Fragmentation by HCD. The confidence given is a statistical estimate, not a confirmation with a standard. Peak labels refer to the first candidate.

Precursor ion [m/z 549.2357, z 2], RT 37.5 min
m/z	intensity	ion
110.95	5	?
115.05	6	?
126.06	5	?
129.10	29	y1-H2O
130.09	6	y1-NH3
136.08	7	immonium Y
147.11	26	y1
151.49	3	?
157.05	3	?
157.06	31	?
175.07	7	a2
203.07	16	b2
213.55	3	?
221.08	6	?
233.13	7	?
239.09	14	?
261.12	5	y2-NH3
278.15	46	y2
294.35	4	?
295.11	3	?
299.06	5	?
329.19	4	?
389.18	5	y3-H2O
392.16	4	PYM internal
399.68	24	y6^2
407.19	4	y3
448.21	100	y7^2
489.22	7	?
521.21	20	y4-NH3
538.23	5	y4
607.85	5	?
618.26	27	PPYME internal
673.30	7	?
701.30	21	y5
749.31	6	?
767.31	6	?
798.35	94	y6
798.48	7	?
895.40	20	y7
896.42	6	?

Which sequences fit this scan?
SDPPYMEMK
Certainty: 99%

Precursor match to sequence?
The m/z should be 549.2357 in theory, so the error is -0.1 ppm.